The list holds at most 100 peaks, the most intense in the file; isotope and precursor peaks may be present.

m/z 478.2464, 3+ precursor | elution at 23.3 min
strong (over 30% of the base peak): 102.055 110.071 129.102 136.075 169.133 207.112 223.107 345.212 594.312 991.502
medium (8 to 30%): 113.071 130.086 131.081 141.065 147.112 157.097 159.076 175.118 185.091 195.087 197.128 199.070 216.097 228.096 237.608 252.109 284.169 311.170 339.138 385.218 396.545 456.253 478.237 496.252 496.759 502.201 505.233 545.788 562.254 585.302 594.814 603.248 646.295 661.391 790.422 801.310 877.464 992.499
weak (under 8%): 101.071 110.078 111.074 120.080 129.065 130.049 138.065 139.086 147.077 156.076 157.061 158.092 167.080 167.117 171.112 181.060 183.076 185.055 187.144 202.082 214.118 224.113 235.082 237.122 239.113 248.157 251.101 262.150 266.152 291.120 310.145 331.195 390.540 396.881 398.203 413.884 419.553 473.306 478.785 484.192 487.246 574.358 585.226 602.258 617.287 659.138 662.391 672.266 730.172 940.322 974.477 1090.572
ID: ASSPVNSESTKPTK
Probability: 0.99
Close rivals: -
PTMs: none
Elemental formula: C59H101N17O24
Mass error: -2.2 ppm
Intensity explained: 41%
Cleavages seen: 12 of 13
Protein: Glucans biosynthesis protein G (opgG, Q9KSG8)
Location: 43-56
Organism: Vibrio cholerae
Annotated peaks: 102.06 (imm(E)), 129.10 (y1-H2O), 130.09 (y1-NH3), 131.08 (a2), 141.07 (b2-H2O), 147.11 (y1), 159.08 (b2), 228.10 (b3-H2O), 248.16 (y2), 311.17 (internal PVN), 331.20 (y6++), 345.21 (y3), 396.55 (y11+++), 396.88 (y11+++ isotope), 398.20 (internal SPVN), 473.31 (y4), 487.25 (y9-H2O++), 496.25 (y9++), 545.79 (y10++), 574.36 (y5), 585.30 (y11-H2O++), 594.31 (y11++), 594.81 (y11++ isotope), 661.39 (y6), 662.39 (y6 isotope), 790.42 (y7), 877.46 (y8), 974.48 (y9-NH3), 991.50 (y9), 992.50 (y9 isotope), 1090.57 (y10)

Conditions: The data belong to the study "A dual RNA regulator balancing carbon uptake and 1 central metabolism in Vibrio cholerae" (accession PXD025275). Sample species: Vibrio cholerae O1 biovar El Tor str. N16961. Sample conditions: material: cell lysate immunoprecipitate; genotype: wild type with SPA-tagged vcdP over-expression plasmid; treatment: anti-FLAG pull-down; medium: LB; time: mid-log phase. The proteins underwent trypsin digestion. For these measurements the instrument was Q Exactive Plus and fragmentation was done by HCD.